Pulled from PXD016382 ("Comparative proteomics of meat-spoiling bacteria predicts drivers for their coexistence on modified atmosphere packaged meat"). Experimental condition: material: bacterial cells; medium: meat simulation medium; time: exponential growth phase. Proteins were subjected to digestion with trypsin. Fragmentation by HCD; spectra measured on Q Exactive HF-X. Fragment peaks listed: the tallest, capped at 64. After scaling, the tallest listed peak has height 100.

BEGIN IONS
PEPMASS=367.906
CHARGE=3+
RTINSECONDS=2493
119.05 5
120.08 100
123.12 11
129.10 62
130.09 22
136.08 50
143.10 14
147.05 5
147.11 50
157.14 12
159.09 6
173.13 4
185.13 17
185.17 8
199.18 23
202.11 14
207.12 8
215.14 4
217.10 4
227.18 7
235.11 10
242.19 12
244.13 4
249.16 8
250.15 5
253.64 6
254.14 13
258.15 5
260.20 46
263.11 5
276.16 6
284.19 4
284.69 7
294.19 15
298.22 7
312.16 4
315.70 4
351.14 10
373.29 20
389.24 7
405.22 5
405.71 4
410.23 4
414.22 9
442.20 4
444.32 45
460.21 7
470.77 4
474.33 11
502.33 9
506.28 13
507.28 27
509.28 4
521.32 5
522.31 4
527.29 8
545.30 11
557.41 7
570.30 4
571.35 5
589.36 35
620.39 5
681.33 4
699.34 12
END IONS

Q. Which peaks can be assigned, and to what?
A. 147.11: y1 | 260.20: y2 | 373.29: y3 | 444.32: y4 | 557.41: y5 | 242.19: b2 | 545.30: b5 | 129.10: y1-H2O | 130.09: y1-NH3 | 527.29: b5-H2O | 298.22: internal LAL

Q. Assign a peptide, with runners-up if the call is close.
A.
1. LKDTSLALLK: 0.99

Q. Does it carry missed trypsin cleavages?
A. 1 altogether: after K2.